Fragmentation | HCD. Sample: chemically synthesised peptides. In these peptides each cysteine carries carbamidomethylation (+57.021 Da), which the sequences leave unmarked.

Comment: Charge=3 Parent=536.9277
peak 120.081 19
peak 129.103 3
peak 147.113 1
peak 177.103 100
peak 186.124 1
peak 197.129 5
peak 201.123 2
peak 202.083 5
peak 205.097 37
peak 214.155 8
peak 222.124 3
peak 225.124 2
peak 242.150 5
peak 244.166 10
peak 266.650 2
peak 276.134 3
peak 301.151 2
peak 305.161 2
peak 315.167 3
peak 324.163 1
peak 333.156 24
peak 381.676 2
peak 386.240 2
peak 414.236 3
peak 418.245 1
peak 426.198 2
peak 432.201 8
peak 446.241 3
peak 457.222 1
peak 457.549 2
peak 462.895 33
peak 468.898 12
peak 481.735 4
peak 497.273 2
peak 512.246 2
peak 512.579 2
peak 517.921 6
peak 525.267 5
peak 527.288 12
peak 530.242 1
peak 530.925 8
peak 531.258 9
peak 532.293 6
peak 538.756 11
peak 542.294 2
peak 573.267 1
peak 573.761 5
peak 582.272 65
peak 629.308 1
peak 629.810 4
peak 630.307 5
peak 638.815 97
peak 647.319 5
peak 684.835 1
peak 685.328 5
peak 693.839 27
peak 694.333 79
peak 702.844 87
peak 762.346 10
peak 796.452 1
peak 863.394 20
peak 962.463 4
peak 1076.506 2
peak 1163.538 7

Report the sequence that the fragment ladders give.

The precursor appears at m/z 536.9277 with charge 3+; its neutral mass is 1607.761 Da.

In the y series, reading runs from the C-terminus and begins at water plus a proton (19.018):
y1 147.113: +128.095 = K
y2 244.166: +97.053 = P
y4 532.293: +288.127 = a mass that would fit C(+57.02) + K
y6 762.346: +230.053 = possibly D + D
y7 863.394: +101.048 = T
y9 1076.506: +213.112 = a mass that would fit G + R, or N + V
y10 1163.538: +87.032 = S
Subtract the last y ion from the whole peptide (MH+): 445.23 = an unresolved gap

Reading the b ions from the N-terminus, with a proton (1.007) as the start:
b2 205.097: +204.090 = a mass that would fit F + G
b3 333.156: +128.059 = Q
b4 446.241: +113.085 = L/I
b6 647.319: +201.078 = a mass that would fit N + S
b? 962.463: +315.144 = an unresolved gap

Across the two ladders, b 647.319 to the complement of y 1076.506: 114.05 = N
Across the two ladders, b 647.319 to the complement of y 863.394: 99.06 = V
Across the two ladders, b 962.463 to the complement of y 762.346: 115.03 = D
Across the two ladders, b 962.463 to the complement of y 532.293: 115.02 = D

What the steps support is [204.090 Da]QLSNVTDD[288.127 Da]PK; they leave the rest open. Mass does not tell L from I, so L stands for either.

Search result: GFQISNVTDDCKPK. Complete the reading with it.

204.090: GF, 204.090 by calculation
288.127: C(cam)K, 288.126 by calculation
Its calculated mass is 1607.761 Da, and the precursor gives 1607.761.

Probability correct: 99%
Fragment annotation:
mz,ion
120.081,imm(F)
129.103,y(1)-H2O
147.113,y(1)
177.103,a(2)
201.123,internal-IS
202.083,internal-SN
205.097,b(2)
214.155,internal-QI-CO
242.150,internal-QI
244.166,y(2)
266.650,y(4)(2+)
276.134,internal-FQ
301.151,internal-SNV
305.161,a(3)
315.167,internal-ISN
324.163,y(5)(2+)
333.156,b(3)
381.676,y(6)(2+)
414.236,internal-ISNV
418.245,a(4)
432.201,y(7)(2+)
446.241,b(4)
468.898,y(12)(3+)
481.735,y(8)(2+)
517.921,y(13)(3+)
530.242,y(9)-NH3(2+)
530.925,precursor-H2O(3+)
531.258,precursor-NH3(3+)
532.293,y(4)
538.756,y(9)(2+)
573.267,y(10)-H2O(2+)
573.761,y(10)-NH3(2+)
582.272,y(10)(2+)
629.308,b(6)-H2O
629.810,y(11)-H2O(2+)
630.307,y(11)-NH3(2+)
638.815,y(11)(2+)
647.319,b(6)
693.839,y(12)-H2O(2+)
694.333,y(12)-NH3(2+)
702.844,y(12)(2+)
762.346,y(6)
863.394,y(7)
962.463,b(9)
1076.506,y(9)
1163.538,y(10)